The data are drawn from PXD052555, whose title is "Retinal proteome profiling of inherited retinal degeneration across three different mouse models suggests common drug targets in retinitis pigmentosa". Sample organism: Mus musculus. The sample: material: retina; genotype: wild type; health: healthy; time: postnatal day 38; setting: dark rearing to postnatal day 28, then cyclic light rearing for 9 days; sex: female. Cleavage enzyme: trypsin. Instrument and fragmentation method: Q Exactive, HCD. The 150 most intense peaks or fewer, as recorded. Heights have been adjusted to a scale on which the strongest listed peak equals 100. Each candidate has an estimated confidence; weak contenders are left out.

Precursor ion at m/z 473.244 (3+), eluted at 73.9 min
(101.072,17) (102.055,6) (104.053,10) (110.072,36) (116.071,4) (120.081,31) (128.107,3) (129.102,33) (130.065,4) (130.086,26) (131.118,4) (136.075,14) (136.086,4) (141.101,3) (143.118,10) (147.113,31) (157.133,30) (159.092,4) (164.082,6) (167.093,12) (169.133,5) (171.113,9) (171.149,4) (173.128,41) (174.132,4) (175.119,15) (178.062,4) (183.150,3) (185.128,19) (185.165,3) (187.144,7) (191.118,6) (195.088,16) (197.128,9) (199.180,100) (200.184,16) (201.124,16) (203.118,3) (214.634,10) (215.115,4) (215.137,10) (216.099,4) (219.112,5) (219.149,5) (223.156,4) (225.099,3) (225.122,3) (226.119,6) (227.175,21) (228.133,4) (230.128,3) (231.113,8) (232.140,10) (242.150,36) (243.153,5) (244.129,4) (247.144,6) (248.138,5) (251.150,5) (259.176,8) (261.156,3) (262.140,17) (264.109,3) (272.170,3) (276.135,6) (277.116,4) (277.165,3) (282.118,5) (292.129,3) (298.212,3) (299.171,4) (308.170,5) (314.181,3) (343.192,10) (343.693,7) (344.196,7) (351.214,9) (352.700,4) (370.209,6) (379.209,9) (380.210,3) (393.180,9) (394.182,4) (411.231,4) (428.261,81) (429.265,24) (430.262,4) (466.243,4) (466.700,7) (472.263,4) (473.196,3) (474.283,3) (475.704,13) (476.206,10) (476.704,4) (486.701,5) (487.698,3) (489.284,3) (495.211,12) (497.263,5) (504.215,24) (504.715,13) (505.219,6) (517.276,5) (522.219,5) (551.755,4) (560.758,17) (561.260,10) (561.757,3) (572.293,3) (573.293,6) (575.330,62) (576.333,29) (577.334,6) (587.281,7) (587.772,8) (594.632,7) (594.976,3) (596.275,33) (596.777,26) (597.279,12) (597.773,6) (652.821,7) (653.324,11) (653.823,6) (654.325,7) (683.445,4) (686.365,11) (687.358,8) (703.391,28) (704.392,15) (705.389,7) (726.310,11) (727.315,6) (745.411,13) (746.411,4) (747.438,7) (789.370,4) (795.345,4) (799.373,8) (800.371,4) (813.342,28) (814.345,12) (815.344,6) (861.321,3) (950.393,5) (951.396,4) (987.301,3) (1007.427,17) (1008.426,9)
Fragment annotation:
m/z 147.11: y1
m/z 262.14: y2
m/z 393.18: y3
m/z 522.22: y4
m/z 726.31: y6
m/z 813.34: y7
m/z 950.39: y8
m/z 475.70: y8++
m/z 1007.43: y9
m/z 504.22: y9++
m/z 560.76: y10++
m/z 596.28: y11++
m/z 652.82: y12++
m/z 227.18: b2
m/z 298.21: b3
m/z 129.10: y1-H2O
m/z 130.09: y1-NH3
m/z 244.13: y2-H2O
m/z 466.70: y8-H2O++
m/z 495.21: y9-H2O++
m/z 551.76: y10-H2O++
m/z 199.18: a2
m/z 242.15: internal ALG
m/z 264.11: internal GHS-H2O
m/z 282.12: internal GHS
m/z 292.13: internal SGF
m/z 308.17: internal LGH
m/z 379.21: internal ALGH
m/z 102.06: Imm-E
m/z 104.05: Imm-M
m/z 110.07: Imm-H
m/z 120.08: Imm-F
m/z 200.18: a2 13C
m/z 243.15: internal ALG 13C
m/z 380.21: internal ALGH 13C
m/z 394.18: y3 13C
m/z 476.21: y8++ 13C
m/z 476.70: y8++ 13C2
m/z 504.72: y9++ 13C
m/z 505.22: y9++ 13C2
m/z 561.26: y10++ 13C
m/z 561.76: y10++ 13C2
m/z 596.78: y11++ 13C
m/z 597.28: y11++ 13C2
m/z 653.32: y12++ 13C
m/z 653.82: y12++ 13C2
m/z 654.33: y12++ 13C3
m/z 727.32: y6 13C
m/z 814.35: y7 13C
m/z 815.34: y7 13C2
m/z 951.40: y8 13C
m/z 1008.43: y9 13C
Interpretation: IIALGHSGFEMDK (99%)
Modified residues: none
Chemical formula: C63H100N16O19S
Matched intensity: 46%
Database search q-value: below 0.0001